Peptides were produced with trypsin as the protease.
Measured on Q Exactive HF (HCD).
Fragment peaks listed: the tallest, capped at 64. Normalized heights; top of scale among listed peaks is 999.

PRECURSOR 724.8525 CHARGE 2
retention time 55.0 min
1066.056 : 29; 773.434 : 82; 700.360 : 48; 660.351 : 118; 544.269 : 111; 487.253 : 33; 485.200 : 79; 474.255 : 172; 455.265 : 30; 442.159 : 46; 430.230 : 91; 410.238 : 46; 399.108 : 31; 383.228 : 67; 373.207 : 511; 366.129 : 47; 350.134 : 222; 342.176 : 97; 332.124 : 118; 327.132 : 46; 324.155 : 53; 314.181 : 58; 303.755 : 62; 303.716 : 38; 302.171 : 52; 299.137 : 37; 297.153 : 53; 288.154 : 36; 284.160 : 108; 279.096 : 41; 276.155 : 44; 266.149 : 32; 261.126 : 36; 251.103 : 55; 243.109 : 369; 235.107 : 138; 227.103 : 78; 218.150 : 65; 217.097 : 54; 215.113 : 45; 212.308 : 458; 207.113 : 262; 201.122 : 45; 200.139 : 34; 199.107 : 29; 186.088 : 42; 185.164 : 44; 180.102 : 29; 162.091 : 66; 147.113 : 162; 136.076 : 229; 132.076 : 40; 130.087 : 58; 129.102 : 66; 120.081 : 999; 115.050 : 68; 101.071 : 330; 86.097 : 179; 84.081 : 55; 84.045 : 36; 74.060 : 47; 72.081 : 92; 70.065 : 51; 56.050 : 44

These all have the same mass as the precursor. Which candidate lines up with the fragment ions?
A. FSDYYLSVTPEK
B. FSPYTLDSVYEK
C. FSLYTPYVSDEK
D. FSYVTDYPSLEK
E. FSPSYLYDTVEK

A: FSDYYLSVTPEK.

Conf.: 99%
Fragment matches:
- 147.113: y1 +K
- 276.155: y2 +E
- 373.207: y3 +P
- 474.255: y4 +T
- 660.351: y6 +SV
- 773.434: y7 +L
- 235.107: b2 +FS
- 350.134: b3 +D
- 129.102: y1-H2O
- 130.087: y1-NH3
- 217.097: b2-H2O
- 332.124: b3-H2O
- 207.113: a2
- 199.107: internal TP
- 201.122: internal LS
- 227.103: internal PE
- 251.103: internal DY-CO
- 279.096: internal DY
- 288.154: internal SVT
- 299.137: internal YY-CO
- 327.132: internal YY
- 366.129: internal SDY
- 442.159: internal DYY
- 70.065: immonium P
- 72.081: immonium V
- 74.060: immonium T
- 84.045: immonium E-H2O
- 84.081: immonium K-NH3
- 86.097: immonium L/I
- 120.081: immonium F
- 136.076: immonium Y
Probably mixed in: GGQVLM[Oxidation]FGVGGPDAK (2+), giving b2 115.050, y2 218.150, b3 243.109, b4 342.176, y4 430.230, y5 487.253, y6 544.269, y8 700.360